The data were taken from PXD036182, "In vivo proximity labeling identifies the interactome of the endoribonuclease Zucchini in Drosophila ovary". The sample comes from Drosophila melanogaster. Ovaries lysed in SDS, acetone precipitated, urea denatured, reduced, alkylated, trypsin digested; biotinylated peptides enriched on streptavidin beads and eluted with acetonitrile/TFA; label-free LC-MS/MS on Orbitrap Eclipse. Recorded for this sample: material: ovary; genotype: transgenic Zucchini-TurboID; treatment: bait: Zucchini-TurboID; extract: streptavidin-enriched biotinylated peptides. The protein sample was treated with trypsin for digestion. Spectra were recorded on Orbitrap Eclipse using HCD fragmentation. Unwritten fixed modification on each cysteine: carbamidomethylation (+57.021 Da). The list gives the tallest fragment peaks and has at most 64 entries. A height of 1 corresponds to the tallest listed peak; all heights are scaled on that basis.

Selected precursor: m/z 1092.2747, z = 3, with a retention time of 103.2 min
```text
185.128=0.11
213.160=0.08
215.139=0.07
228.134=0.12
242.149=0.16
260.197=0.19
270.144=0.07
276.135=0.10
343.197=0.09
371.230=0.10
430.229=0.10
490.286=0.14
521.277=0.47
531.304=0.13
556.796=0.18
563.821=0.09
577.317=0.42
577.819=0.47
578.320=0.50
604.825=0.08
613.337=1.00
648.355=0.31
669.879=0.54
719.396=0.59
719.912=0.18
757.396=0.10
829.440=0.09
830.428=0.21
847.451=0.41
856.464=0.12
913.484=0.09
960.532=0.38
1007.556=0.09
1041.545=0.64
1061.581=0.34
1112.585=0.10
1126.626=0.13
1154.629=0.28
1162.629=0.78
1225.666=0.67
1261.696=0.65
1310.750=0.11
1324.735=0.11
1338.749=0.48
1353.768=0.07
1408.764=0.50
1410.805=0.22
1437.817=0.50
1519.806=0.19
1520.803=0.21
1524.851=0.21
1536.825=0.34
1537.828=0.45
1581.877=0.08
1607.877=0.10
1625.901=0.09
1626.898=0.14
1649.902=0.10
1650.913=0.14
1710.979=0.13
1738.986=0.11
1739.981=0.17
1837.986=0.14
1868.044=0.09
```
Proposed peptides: {"LNFRPEVGQIALVSTIQFVTTLQAASTELK": "99%"}
Elemental formula: C148H244N38O45
Intensity explained: 93%
Bonds covered: 24 of 29
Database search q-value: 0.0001
Protein: 2-(3-amino-3-carboxypropyl)histidine synthase subunit 1 (Dph1, Q9VTM2)
Species: Drosophila melanogaster
Precursor neutral mass: 3273.802 Da
Peaks accounted for:
260.197: y2
490.286: y4
577.317: y5
648.355: y6
719.396: y7
847.451: y8
960.532: y9
1061.581: y10
1162.629: y11
1261.696: y12
1408.764: y13
1536.825: y14
1649.902: y15
1837.986: y17
228.134: b2
531.304: b4
757.396: b6
856.464: b7
913.484: b8
1041.545: b9
521.277: b9++
1154.629: b10
577.819: b10++
1225.666: b11
613.337: b11++
1338.749: b12
669.879: b12++
1437.817: b13
1524.851: b14
1625.901: b15
1738.986: b16
1007.556: b18++
371.230: y3-H2O
829.440: y8-H2O
830.428: y8-NH3
1519.806: y14-NH3
604.825: b11-NH3++
1607.877: b15-H2O
1126.626: a10
1310.750: a12
1710.979: a16
185.128: internal-IA
213.160: internal-LV
215.139: internal-TI
242.149: internal-QI
276.135: internal-QF
343.197: internal-TIQ
430.229: internal-STIQ
578.320: b10++ iso1
1520.803: y14-NH3 iso1
1537.828: y14 iso1
1626.898: b15 iso1
1650.913: y15 iso1
1739.981: b16 iso1